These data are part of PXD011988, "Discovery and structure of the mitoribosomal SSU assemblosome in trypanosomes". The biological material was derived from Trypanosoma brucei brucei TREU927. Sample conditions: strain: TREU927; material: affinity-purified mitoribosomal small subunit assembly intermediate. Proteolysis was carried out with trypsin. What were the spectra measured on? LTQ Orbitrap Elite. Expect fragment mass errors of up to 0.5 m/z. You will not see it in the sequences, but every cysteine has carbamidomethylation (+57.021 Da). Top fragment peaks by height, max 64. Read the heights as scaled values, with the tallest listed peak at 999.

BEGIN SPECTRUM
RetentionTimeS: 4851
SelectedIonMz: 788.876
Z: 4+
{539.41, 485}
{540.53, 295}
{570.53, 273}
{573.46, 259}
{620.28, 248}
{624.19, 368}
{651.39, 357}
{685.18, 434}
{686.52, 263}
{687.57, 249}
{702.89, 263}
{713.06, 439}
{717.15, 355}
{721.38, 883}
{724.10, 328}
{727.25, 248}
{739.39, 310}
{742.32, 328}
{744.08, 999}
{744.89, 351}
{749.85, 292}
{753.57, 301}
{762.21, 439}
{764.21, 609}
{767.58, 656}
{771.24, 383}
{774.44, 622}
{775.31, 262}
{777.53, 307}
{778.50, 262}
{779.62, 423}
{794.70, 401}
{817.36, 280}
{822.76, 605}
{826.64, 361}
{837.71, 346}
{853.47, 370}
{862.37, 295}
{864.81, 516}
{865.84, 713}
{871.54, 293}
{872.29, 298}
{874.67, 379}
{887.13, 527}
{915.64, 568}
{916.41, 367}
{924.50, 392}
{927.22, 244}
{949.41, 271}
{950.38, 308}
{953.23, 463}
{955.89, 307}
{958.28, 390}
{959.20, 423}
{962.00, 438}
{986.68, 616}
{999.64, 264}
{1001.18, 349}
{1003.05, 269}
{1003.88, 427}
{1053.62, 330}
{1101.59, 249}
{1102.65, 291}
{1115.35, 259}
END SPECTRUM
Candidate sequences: no reliable match
Observed mass: 3151.475 Da